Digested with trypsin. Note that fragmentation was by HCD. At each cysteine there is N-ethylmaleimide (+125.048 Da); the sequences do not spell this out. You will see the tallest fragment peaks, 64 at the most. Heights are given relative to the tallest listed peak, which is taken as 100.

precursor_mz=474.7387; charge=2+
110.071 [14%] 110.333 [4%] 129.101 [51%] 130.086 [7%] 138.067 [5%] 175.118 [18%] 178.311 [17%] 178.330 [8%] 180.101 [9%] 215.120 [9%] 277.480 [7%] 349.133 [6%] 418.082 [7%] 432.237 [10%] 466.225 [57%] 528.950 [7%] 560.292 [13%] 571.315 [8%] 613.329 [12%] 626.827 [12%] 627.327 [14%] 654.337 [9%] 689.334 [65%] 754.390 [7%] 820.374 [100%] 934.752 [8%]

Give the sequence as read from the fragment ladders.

Precursor at m/z 474.7387 and 2+, hence neutral mass 947.463 Da.

Take water plus a proton (19.018) as the start and read the y series from the C-terminus:
y1 175.118: +156.100 = R
y3 432.237: +257.119 = tentatively A + W, or E + K, or E + Q, order unknown
y4 560.292: +128.055 = Q
y5 689.334: +129.042 = E
y6 820.374: +131.040 = M
From the last y ion to the intact peptide (MH+): 128.10 = K

These singly charged ions give only part of the sequence: KMEQ<257.119>R.

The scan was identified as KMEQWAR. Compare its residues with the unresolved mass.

WA accounts for the 257.119 gap (calc. 257.116).
Total: 947.465 Da calculated, 947.463 Da from the precursor.

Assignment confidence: almost certain, 99%
Identified fragments: 175.118 y1 | 432.237 y3 | 560.292 y4 | 689.334 y5 | 820.374 y6 | 466.225 prec-NH3(2+)